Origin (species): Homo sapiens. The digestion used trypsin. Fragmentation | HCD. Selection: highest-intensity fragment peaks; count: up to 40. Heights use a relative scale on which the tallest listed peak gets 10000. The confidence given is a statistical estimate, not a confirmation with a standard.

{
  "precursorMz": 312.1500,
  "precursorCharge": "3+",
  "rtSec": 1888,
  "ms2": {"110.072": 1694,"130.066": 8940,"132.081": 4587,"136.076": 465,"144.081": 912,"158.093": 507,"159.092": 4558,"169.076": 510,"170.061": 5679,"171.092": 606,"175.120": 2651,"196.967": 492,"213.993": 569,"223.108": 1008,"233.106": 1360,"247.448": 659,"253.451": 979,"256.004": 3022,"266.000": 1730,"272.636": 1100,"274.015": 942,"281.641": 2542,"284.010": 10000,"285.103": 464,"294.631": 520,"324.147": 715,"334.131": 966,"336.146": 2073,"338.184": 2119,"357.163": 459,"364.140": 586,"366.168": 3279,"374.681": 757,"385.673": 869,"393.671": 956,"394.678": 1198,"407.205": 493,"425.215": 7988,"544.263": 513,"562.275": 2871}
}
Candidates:
#1 WWHSYR | 99%
Elemental formula: C46H55N13O9; Calculated monoisotopic mass: 933.4246 Da; Error: +3.8 ppm; Explained intensity: 38%; Source protein: Mediator of RNA polymerase II transcription subunit 13-like (MED13L, Q71F56); Taxon: Homo sapiens; Order not shown by the fragments: none
Peaks accounted for:
mz,ion
175.120,y1
338.184,y2
425.215,y3
562.275,y4
281.641,y4(2+)
374.681,y5(2+)
158.093,y1-NH3
407.205,y3-H2O
544.263,y4-H2O
272.636,y4-H2O(2+)
366.168,y5-NH3(2+)
110.072,immonium H
136.076,immonium Y
159.092,immonium W